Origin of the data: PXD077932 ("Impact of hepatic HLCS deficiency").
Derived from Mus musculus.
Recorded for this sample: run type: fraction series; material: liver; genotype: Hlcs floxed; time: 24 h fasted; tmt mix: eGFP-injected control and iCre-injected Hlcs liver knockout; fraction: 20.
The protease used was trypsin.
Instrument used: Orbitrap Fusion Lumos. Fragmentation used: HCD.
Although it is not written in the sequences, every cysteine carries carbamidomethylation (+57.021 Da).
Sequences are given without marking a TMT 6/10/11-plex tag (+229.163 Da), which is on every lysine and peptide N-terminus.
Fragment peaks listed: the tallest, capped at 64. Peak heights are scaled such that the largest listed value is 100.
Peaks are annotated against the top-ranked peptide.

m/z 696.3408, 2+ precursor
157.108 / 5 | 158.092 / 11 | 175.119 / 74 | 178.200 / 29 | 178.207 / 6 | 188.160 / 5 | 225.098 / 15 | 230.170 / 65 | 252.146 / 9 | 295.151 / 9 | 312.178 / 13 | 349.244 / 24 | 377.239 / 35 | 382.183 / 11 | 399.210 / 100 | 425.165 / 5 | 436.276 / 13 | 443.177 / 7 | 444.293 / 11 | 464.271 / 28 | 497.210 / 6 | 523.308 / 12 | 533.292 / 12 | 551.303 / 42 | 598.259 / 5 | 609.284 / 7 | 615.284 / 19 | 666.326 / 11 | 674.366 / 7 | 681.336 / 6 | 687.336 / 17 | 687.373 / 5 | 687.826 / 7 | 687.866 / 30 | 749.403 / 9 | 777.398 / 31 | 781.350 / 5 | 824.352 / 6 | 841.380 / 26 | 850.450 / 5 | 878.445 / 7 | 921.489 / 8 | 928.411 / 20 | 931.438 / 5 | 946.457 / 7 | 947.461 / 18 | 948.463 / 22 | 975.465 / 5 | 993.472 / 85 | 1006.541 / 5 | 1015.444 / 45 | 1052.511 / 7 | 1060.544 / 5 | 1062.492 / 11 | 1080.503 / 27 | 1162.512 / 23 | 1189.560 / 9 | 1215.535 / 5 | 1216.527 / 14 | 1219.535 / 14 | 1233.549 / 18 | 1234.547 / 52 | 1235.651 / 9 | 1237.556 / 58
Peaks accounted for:
175.119  y(1) +R
312.178  y(2) +H
399.210  y(3) +S
615.284  y(5) +TD
841.380  y(7) +PE
928.411  y(8) +S
1015.444  y(9) +S
377.239  b(1) +F
464.271  b(2) +S
551.303  b(3) +S
777.398  b(5) +PE
878.445  b(6) +T
993.472  b(7) +D
1080.503  b(8) +S
609.284  b(9)^2+ +H
157.108  y(1)-H2O
158.092  y(1)-NH3
295.151  y(2)-NH3
382.183  y(3)-NH3
497.210  y(4)-NH3
598.259  y(5)-NH3
824.352  y(7)-NH3
533.292  b(3)-H2O
975.465  b(7)-H2O
1062.492  b(8)-H2O
349.244  a(1)
436.276  a(2)
523.308  a(3)
749.403  a(5)
850.450  a(6)
1052.511  a(8)
687.336  precursor-H2O^2+
687.826  precursor-NH3^2+
225.098  SH internal
443.177  PETD internal
230.170  tag ion
Peptide: FSSPETDSHR 99%
PTMs: only the fixed ones
Elemental formula: C56[13C]4H91N16[15N]O21
Calculated mass: 1390.6680 Da
Precursor mass error: -0.7 ppm
Protein match: Carnitine O-palmitoyltransferase 1, liver isoform (Cpt1a, P97742)
Location: 740-749
Observed mass: 1390.667 Da
Order not shown by the fragments: P4-E5